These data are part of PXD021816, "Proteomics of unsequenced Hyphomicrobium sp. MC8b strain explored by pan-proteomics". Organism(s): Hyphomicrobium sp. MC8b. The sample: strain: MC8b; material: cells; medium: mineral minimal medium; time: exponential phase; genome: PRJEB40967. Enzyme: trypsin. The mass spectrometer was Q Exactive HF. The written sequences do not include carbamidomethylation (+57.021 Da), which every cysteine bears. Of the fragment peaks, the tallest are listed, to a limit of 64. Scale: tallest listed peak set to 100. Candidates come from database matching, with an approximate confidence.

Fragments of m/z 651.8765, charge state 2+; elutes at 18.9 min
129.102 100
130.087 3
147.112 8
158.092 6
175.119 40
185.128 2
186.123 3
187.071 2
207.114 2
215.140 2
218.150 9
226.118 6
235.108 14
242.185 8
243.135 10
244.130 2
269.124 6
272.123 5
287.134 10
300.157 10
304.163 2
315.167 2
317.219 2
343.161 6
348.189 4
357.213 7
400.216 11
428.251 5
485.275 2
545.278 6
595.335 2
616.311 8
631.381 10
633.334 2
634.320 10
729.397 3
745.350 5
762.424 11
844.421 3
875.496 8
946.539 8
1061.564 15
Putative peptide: LKDALMGKEVAK
Est. probability: 99%
Modified residues: none
Chemical formula: C57H103N15O17S
Theoretical neutral mass: 1301.7377 Da
Precursor mass error: +0.6 ppm
Explained intensity: 55%
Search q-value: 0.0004
Measured neutral mass: 1301.738 Da
Assignments: y1-H2O (129.10); y1-NH3 (130.09); y1 (147.11); y2 (218.15); b2 (242.19); int. DAL (300.16); int. KDA (315.17); y3 (317.22); b3 (357.21); b4 (428.25); y11²⁺ (595.34); y6 (631.38); b7 (729.40); y7 (762.42); y8 (875.50); y9 (946.54); y10 (1061.56)